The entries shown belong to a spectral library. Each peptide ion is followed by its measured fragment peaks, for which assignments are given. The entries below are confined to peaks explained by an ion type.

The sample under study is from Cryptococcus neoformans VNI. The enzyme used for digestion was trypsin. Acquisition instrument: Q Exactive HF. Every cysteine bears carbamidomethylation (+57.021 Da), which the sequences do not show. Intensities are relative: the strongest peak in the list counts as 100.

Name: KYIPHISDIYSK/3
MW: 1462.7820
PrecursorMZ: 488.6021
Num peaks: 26
60.045 3 S immonium
70.066 17 P immonium
84.082 60 K-NH3 immonium
86.097 100 L/I immonium
101.108 3 a1
110.072 19 H immonium
129.103 44 y1-H2O
130.087 9 y1-NH3
136.076 18 Y immonium
147.113 21 y1
216.134 3 y2-H2O
234.145 9 y2
311.671 7 b5-NH3^2+
320.185 7 b5^2+
397.209 4 y3
481.751 3 y8^2+
482.927 12 prec-NH3^3+
502.303 4 b4
510.293 4 y4
530.278 16 y9^2+
586.819 5 y10^2+
622.335 4 b5-NH3
639.362 6 b5
659.344 4 b11^2+
712.352 12 y6
825.439 4 y7
Reliability: 99%

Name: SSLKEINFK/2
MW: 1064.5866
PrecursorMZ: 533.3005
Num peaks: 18
84.081 29 K-NH3 immonium
86.097 100 L/I immonium
120.081 35 F immonium
129.103 98 y1-H2O
130.087 19 y1-NH3
147.077 21 a2
147.113 47 y1
175.072 30 b2
270.144 25 b3-H2O
294.182 34 y2
389.728 14 y6^2+
408.224 14 y3
521.308 16 y4
524.299 19 prec-H2O^2+
524.784 14 prec-NH3^2+
545.293 12 b5
650.352 37 y5
778.447 20 y6
Reliability: 99%